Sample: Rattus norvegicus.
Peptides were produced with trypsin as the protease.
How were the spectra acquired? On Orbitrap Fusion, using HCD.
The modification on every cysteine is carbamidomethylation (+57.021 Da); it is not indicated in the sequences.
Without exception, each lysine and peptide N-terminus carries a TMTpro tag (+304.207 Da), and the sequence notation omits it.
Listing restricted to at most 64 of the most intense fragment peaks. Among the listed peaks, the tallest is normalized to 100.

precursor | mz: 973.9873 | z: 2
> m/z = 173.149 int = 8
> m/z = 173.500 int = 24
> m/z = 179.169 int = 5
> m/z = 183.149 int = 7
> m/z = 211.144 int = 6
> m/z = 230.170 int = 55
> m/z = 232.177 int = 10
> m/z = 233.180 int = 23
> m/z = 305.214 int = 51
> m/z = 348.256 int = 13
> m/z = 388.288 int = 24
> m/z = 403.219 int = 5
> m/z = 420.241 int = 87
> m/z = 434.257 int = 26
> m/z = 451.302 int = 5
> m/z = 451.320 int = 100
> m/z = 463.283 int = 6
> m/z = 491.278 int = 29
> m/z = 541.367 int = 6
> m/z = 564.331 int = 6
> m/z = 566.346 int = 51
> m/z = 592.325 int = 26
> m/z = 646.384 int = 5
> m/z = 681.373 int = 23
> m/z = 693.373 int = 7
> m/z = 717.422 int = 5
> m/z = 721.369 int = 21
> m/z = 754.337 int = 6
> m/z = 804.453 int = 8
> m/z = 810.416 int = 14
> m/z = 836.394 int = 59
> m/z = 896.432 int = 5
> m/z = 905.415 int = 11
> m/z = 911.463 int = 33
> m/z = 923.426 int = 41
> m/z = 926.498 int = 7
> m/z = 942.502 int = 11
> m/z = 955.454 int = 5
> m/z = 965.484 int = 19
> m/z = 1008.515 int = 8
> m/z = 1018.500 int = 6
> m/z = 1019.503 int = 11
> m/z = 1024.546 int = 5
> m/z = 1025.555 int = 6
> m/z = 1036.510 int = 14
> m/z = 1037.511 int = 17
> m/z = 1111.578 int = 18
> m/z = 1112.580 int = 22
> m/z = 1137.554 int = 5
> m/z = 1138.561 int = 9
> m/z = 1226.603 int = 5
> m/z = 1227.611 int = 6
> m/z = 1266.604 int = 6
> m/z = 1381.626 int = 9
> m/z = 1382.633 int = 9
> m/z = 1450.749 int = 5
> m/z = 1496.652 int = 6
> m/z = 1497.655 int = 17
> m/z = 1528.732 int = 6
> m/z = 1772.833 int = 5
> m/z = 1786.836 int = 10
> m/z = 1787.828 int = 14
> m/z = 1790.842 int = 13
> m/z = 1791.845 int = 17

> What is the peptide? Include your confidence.
DATEDSITEDDK, firm, 99%

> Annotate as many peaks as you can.
451.320 y1, 420.241 b1, 836.394 b5, 566.346 y2, 305.214 cleaved tag, 923.426 b6, 911.463 y5, 491.278 b2, 592.325 b3, 681.373 y3, 1112.580 y7 13C, 721.369 b4, 1111.578 y7, 1037.511 b7 13C, 810.416 y4, 1036.510 b7, 905.415 b6-H2O, 1382.633 b10 13C, 1381.626 b10, 1008.515 a7, 693.373 a4, 564.331 a3, 1266.604 b9, 1018.500 b7-H2O, 1496.652 b11, 463.283 a2, 1025.555 y6 13C, 1227.611 y8 13C, 1024.546 y6, 1137.554 b8, 1226.603 y8